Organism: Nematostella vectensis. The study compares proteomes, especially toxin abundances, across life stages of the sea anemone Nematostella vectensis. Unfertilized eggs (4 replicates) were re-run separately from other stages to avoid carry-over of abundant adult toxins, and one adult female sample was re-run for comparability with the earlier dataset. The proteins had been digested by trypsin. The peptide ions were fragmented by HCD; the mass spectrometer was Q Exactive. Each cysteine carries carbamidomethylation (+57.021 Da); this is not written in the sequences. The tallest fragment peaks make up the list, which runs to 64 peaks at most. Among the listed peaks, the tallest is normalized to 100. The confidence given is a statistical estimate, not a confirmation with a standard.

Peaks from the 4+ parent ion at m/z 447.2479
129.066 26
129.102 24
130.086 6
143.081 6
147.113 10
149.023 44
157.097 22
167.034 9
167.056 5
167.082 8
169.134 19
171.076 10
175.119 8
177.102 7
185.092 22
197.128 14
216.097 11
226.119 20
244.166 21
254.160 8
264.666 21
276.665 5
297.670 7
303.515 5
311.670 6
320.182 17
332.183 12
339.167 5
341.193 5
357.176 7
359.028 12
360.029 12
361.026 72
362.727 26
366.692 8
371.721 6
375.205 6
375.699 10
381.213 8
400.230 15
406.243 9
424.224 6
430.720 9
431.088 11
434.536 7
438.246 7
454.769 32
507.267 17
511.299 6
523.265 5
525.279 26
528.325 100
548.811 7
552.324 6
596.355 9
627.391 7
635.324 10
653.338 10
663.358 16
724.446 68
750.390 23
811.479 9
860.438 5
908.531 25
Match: GASPRPSPQPSPVPQRK
ID confidence: 0.99
Mods: none
Formula: C77H128N26O23
Backbone bonds with an ion: 10 of 16
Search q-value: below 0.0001
Protein match: UspA domain-containing protein (NEMVEDRAFT_v1g242153, A7S1A8)
Position in protein: 154-170
Species: Nematostella vectensis
Fragment assignments:
- 129.066: b2
- 129.102: y1-H2O
- 130.086: y1-NH3
- 147.113: y1
- 157.097: internal SP-CO
- 167.082: internal SP-H2O
- 169.134: internal PV-CO
- 185.092: internal SP
- 197.128: internal PV
- 216.097: b3
- 226.119: internal PQ
- 254.160: internal PR
- 264.666: y4++
- 303.515: y8+++
- 341.193: internal SPR
- 362.727: y6++
- 366.692: b8-H2O++
- 375.699: b8++
- 381.213: internal PSPV
- 406.243: y7++
- 430.720: b9-H2O++
- 438.246: internal SPRP
- 454.769: y8++
- 511.299: y4-NH3
- 528.325: y4
- 627.391: y5
- 635.324: b7-H2O
- 653.338: b7
- 663.358: internal PRPSPQ
- 724.446: y6
- 750.390: b8
- 811.479: y7
- 860.438: b9-H2O
- 908.531: y8